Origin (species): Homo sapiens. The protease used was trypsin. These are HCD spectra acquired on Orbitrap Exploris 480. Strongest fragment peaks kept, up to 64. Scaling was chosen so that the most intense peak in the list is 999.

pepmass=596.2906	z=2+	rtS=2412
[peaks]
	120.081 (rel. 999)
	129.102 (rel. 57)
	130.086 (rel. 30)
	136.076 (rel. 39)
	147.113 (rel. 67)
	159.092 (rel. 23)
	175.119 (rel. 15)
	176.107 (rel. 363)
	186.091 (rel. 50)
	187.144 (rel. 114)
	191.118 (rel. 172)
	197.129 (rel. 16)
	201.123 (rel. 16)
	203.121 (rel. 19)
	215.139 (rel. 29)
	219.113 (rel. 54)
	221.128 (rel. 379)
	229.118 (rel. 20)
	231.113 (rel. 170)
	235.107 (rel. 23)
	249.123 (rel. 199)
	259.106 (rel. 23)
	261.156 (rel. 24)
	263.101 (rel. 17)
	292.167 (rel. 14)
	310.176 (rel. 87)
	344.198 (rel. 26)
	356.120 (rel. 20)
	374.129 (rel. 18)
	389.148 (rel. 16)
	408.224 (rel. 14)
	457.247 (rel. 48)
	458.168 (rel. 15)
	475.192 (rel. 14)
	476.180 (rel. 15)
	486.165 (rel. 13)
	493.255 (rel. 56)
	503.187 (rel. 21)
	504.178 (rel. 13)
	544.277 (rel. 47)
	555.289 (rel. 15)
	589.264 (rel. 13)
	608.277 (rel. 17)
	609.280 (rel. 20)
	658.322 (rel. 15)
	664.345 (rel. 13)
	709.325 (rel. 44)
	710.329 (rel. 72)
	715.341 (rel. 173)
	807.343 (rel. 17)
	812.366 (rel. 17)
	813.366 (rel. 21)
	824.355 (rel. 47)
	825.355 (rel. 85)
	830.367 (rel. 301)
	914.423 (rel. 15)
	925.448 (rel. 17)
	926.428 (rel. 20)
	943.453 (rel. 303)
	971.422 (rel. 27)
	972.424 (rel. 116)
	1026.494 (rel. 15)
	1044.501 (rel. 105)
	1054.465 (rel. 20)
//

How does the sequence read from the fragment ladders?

In neutral form, the 2+ precursor at m/z 596.2906 has a mass of 1190.567 Da.

Reading the y ions from the C-terminus, with water plus a proton (19.018) as the start:
y1 147.113: +128.095 = K
y2 310.176: +163.063 = Y
y3 457.247: +147.071 = F
y4 544.277: +87.030 = S
y5 658.322: +114.045 = N
y6 715.341: +57.019 = G
y7 830.367: +115.026 = D
y8 943.453: +113.086 = L/I
y9 1044.501: +101.048 = T
Delta (MH+ - last y): 147.07 = F

Calculated mass 1190.561 Da; matched peptide FTLDGNSFYK. These steps cannot tell L from I.

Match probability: 99%
Labelled peaks:
ion	m/z
imm F	120.081
y1-H2O	129.102
y1-NH3	130.086
imm Y	136.076
y1	147.113
internal TL-CO	187.144
internal TL-H2O	197.129
internal LD-CO	201.123
internal TL	215.139
a2	221.128
internal LD	229.118
b2-H2O	231.113
internal SF	235.107
b2	249.123
internal GNS	259.106
y2-H2O	292.167
y2	310.176
b3-H2O	344.198
internal DGNS	374.129
y3	457.247
y4	544.277
y5	658.322
y6	715.341
y7	830.367
y8-H2O	925.448
y8-NH3	926.428
y8	943.453
y9-H2O	1026.494
y9	1044.501